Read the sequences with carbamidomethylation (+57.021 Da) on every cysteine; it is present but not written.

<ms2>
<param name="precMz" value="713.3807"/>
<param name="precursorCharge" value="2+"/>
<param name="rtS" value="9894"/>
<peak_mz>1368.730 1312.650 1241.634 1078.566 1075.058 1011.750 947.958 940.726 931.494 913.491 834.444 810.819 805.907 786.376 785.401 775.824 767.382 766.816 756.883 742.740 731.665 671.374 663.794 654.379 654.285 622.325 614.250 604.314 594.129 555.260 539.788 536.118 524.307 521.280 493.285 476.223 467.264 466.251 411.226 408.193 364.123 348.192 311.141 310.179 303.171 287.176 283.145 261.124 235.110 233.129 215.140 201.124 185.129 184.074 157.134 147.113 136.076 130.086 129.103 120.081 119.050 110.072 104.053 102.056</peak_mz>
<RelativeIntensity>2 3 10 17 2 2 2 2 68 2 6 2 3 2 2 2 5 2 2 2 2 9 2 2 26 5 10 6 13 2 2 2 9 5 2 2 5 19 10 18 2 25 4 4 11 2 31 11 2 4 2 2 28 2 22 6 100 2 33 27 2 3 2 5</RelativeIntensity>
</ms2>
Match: LAYFPYFITYK
Conf.: 0.99
Modifications: none
Elemental formula: C75H100N12O16
Cleavages seen: 10 of 10
From protein: BOS complex subunit TMEM147 (TMEM147, Q9BVK8)
Neutral mass: 1424.747 Da
Labelled peaks: 120.08 imm F, 129.10 y1-H2O+, 130.09 y1-NH3+, 136.08 imm Y, 147.11 y1+, 157.13 a2+, 185.13 b2+, 215.14 internal IT, 233.13 internal PY-CO, 235.11 internal AY, 261.12 internal PY, 283.15 internal YF-CO, 310.18 y2+, 311.14 internal YF, 348.19 b3+, 408.19 internal YFP, 411.23 y3+, 466.25 y7++, 521.28 internal PYFI, 524.31 y4+, 539.79 y8++, 555.26 internal FPYF, 622.33 internal PYFIT, 671.37 y5+, 834.44 y6+, 913.49 y7-H2O+, 931.49 y7+, 1078.57 y8+, 1241.63 y9+, 1312.65 y10+

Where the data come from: Sampled organism(s): Homo sapiens. Conditions of this sample: material: glioblastoma cell line cells. The method of fragmentation was HCD.